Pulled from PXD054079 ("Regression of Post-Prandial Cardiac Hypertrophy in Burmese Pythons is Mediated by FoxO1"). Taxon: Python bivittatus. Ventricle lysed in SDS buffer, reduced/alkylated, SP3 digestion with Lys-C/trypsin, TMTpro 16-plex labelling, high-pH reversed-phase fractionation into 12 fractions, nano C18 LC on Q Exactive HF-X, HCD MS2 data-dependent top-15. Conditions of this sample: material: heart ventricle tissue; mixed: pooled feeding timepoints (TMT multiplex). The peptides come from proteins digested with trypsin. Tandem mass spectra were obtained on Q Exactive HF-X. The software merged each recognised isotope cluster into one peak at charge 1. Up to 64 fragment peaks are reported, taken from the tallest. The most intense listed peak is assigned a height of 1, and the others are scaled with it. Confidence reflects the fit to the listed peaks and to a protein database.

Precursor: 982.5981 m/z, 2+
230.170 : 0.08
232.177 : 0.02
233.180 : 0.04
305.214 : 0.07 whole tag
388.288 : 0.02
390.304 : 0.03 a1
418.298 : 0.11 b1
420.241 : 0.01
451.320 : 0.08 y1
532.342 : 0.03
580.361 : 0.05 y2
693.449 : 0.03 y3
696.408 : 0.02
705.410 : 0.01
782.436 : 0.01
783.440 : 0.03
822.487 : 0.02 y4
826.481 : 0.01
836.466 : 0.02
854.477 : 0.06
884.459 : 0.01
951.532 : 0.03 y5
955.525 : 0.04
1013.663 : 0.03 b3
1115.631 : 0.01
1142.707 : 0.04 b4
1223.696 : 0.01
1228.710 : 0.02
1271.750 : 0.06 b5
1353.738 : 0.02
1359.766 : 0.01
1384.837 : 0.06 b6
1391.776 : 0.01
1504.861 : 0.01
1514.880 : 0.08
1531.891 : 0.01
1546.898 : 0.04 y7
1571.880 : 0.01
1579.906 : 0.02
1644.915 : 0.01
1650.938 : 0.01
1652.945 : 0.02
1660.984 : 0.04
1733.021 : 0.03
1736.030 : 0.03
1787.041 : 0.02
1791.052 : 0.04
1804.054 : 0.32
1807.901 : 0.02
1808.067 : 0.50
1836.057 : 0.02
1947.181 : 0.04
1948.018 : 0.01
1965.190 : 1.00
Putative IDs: {"[+304.2071]-LYK[+304.2071]EELEK[+304.2071]": 0.99}
PTMs: a TMTpro tag on the N-terminus, a TMTpro tag on K3 and a TMTpro tag on K8 | Elemental formula: C72[13C]21H153N13[15N]6O25 | Calculated monoisotopic mass: 1963.1812 Da | Share of listed intensity explained: 19% | Bond coverage: 6 of 7 | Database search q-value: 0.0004 | Protein match: LOW QUALITY PROTEIN: lamin-A (LOC103057051, A0A9F5INU0) | Position in protein: 72-79 | Neutral mass: 1963.182 Da | Order taken from the database: Y2-K3